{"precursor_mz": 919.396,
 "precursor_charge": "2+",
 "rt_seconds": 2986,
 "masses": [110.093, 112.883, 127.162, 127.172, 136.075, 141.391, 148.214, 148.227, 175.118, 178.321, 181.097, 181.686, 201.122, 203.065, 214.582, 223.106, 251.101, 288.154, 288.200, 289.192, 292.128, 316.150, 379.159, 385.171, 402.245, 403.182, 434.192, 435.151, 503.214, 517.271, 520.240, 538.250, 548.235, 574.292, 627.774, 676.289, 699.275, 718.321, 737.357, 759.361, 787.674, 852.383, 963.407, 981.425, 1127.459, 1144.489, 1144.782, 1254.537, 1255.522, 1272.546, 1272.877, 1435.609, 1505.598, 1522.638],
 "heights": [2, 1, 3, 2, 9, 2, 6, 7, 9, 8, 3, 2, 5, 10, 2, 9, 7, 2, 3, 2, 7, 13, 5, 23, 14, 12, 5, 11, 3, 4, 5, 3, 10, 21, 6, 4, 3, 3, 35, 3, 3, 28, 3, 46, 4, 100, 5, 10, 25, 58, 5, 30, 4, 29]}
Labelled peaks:
y1: 175.12
y2: 288.20
y3: 402.25
y4: 517.27
y5: 574.29
y6: 737.36
y7: 852.38
y8: 981.43
y9: 1144.49
y10: 1272.55
y11: 1435.61
y12: 1522.64
b2: 203.07
b3: 316.15
b4: 403.18
y8-H2O: 963.41
y9-NH3: 1127.46
y10-H2O: 1254.54
y10-NH3: 1255.52
y10-H2O++: 627.77
b4-H2O: 385.17
b5-H2O: 548.24
b6-H2O: 676.29
a3: 288.15
internal IS: 201.12
internal SY-CO: 223.11
internal SY: 251.10
internal YQ: 292.13
internal SYQ: 379.16
imm(Y): 136.08
Call: SDISYQYEDYGDNIR (possible, 50%); else SDISYQYEDYGDNLR (possible, 50%)
The I/L forms fit the peaks equally well.

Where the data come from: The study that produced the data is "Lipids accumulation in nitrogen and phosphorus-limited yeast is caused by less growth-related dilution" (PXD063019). Species in the dataset: Yarrowia lipolytica and Rhodotorula toruloides. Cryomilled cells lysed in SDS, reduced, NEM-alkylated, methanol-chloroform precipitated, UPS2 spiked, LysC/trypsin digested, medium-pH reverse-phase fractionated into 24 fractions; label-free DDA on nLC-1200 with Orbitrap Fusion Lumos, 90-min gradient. Sample conditions: strain: IFO0880; material: cells; method: label-free data-dependent acquisition, Orbitrap Fusion Lumos. Proteins were subjected to digestion with trypsin. Fragmentation by HCD.